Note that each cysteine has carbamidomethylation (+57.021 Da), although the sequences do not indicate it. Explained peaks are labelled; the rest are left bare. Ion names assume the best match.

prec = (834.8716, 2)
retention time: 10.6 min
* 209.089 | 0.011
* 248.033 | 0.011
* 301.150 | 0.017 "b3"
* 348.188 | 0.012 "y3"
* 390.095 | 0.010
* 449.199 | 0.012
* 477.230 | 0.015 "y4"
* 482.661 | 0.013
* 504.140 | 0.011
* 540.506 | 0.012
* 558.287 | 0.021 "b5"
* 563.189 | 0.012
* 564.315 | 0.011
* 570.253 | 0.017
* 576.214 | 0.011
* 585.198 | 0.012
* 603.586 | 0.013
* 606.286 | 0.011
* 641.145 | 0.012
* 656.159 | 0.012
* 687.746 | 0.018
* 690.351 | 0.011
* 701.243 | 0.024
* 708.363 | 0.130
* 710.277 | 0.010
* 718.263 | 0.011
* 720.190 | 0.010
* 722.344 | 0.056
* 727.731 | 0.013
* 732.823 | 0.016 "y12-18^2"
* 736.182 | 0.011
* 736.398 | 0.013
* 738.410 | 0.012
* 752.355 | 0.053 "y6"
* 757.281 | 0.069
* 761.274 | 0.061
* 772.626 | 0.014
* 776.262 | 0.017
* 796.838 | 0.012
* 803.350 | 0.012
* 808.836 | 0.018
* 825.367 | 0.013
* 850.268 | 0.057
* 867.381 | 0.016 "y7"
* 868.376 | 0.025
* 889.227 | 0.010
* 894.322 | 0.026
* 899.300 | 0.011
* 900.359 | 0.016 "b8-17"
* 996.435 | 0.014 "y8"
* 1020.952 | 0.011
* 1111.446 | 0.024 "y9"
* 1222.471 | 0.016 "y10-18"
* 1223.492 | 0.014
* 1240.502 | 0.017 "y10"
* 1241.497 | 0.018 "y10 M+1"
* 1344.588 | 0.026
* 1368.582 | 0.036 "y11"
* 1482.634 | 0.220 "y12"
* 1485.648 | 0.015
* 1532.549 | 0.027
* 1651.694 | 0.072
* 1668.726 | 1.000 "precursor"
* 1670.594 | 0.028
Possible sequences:
1) SVNKEDEDFQESNK	0.99
Mods: none | Theoretical neutral mass: 1667.7275 Da | Intensity explained: 59% | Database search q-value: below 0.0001 | Order taken from the database: S1-V2, F9-Q10, S12-K14

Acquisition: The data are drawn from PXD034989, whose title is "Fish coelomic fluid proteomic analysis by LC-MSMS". Digest: trypsin. The peptides were measured on timsTOF Pro.